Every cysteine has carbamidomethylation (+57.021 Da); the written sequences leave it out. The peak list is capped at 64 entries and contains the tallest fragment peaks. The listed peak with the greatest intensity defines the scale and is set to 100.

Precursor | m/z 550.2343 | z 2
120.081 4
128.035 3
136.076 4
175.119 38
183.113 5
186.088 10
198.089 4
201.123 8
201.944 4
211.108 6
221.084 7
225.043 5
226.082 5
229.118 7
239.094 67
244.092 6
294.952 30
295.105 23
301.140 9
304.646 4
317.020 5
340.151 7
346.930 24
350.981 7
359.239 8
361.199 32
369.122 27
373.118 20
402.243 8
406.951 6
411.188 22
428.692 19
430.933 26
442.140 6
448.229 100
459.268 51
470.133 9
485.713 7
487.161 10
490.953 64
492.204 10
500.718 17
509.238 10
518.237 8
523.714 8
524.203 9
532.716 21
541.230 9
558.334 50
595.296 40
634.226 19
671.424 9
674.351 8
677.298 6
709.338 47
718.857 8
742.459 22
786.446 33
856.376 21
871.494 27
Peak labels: y1+ (175.119), y2+ (361.199), y3+ (448.229), y4+ (595.296), y5+ (709.338), y6+ (856.376), y6++ (428.692), y7++ (485.713), b2+ (244.092), b2-H2O+ (226.082), b3-H2O+ (373.118), b4-H2O+ (487.161), b5-H2O+ (634.226), p-CH4SO++ (518.237), p-H2O++ (541.230), Imm-F (120.081)
Assignment: ENM[Oxidation]NFSWR
Confidence: 0.99
Modified residues: oxidation on M3; Molecular formula: C47H66N14O15S; Precursor mass error: -1.1 ppm; From protein: RNA-binding protein FUS (FUS, P35637); Order not shown by the fragments: none

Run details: Species: Homo sapiens. Peptides were fragmented with HCD.